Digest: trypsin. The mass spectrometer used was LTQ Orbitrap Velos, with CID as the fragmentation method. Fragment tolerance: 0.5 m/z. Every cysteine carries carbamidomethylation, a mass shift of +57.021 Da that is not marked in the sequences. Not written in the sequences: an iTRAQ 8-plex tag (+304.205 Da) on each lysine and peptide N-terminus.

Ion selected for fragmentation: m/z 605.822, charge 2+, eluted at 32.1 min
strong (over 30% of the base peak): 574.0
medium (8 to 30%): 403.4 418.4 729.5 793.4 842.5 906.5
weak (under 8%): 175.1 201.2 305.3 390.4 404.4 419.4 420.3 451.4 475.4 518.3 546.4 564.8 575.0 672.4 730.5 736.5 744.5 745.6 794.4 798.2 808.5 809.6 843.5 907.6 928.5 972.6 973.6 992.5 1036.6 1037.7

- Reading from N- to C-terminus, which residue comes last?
  Arginine, i.e. R.

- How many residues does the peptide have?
  The peptide has 8 residues.

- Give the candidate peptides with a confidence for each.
  LGAM[+15.9949]DLDR
Confidence in the match: 0.99
Other possibilities: none in contention

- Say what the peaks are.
  175.1 is y1, 403.4 is y3, 793.4 is y7, 418.4 is b1, 808.5 is b5, 1036.6 is b7, 404.4 is y3 isotope, 419.4 is b1 isotope, 794.4 is y7 isotope, 809.6 is b5 isotope, 1037.7 is b7 isotope